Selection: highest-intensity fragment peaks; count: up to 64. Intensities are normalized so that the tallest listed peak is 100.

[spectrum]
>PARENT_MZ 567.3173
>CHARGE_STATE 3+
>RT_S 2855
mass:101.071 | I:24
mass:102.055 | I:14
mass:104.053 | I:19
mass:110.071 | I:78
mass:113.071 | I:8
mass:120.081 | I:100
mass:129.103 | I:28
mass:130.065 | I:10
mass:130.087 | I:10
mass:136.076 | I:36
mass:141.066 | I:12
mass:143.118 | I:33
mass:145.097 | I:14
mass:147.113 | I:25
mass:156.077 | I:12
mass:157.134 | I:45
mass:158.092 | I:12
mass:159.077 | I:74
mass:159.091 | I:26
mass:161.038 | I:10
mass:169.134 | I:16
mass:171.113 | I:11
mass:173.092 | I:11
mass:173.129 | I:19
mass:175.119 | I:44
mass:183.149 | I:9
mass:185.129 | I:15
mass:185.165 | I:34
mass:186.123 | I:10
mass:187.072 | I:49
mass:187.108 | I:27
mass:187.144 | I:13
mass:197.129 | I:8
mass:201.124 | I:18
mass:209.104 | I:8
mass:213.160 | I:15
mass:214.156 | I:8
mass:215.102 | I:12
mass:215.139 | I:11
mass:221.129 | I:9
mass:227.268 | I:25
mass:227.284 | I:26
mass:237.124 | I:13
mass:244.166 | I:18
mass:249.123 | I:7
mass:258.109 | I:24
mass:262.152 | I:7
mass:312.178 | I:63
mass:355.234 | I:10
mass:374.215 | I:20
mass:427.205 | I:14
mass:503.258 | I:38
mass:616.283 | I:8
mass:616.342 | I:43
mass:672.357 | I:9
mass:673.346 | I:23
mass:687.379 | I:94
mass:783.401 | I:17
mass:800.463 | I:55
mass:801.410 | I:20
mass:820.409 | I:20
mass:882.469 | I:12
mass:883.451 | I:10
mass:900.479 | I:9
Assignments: a1 101.071; imm. E 102.055; y1-NH3 158.092; y1 175.119; a2 214.156; b3 355.234; y3 374.215; y4 503.258; y5 616.342; b8-H2O 783.401; y7 800.463; b8 801.410; b9-H2O 882.469; b9-NH3 883.451; b9 900.479
Interpretation: QLLTGSSNVLALEQAR
Confidence: very high, 99%
Close rivals: n/a
Formula: C72H126N22O25; Intensity explained: 22%; Cleavages seen: 7 of 15

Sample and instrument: Digestion enzyme: trypsin. Fragmentation used: HCD.